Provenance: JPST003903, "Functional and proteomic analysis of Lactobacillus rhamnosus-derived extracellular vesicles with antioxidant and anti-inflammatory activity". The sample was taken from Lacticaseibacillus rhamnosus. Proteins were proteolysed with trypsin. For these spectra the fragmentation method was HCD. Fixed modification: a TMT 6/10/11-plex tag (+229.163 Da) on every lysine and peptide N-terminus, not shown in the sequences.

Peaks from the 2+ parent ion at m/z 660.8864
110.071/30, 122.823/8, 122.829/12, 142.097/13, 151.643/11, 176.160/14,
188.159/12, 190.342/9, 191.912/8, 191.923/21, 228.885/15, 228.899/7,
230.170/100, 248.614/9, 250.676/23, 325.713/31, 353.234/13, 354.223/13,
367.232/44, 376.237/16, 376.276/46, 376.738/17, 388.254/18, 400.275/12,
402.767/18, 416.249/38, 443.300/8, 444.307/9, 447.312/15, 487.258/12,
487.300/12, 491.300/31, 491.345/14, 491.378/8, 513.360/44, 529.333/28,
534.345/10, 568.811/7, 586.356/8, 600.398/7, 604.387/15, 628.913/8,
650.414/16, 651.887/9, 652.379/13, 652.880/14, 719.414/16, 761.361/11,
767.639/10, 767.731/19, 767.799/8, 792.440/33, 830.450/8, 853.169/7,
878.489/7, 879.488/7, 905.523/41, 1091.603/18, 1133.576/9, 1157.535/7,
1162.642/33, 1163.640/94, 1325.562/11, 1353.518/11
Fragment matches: 376.276 y1 +K, 447.312 y2 +A, 534.345 y3 +S, 792.440 y6 +GSN, 905.523 y7 +L, 416.249 b1 +W, 529.333 b2 +L, 586.356 b3 +G, 388.254 a1, 651.887 p-H2O^2, 652.379 p-NH3^2, 230.170 whole tag, 652.880 p-NH3^2 isotope
Proposed sequence: WLGSNSAK (very strong, 99%)
PTMs: only the fixed ones | Precursor mass error: -1.6 ppm | Bonds covered: 6 of 7 | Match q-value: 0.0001 | Stretches of unproven order: S4-N5